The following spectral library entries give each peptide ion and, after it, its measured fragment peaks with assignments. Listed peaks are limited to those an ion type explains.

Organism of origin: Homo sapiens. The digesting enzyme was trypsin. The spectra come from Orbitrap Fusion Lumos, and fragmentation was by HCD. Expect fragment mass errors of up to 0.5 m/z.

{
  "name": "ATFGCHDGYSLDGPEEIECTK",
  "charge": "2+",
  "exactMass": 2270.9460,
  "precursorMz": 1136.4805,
  "masses": [292.03, 351.13, 480.17, 593.36, 617.23, 722.31, 732.30, 934.27, 948.44, 952.28, 977.08, 1005.38, 1006.45, 1050.91, 1120.50, 1127.86, 1249.50, 1267.57, 1268.53, 1320.62],
  "heights": [26, 43, 48, 39, 29, 25, 50, 24, 27, 52, 32, 87, 65, 36, 33, 100, 28, 53, 34, 37],
  "ion": ["a3", "y3", "y4 or b5", "y5", "b6", "y6", "b7", "b9-H2O", "y8", "b9", "y18 2+", "y9", "y9 iso1", "y19 2+", "y10", "precursor-H2O 2+", "b12-H2O", "b12", "b12 iso1", "y12"]
}
Estimated probability: 99%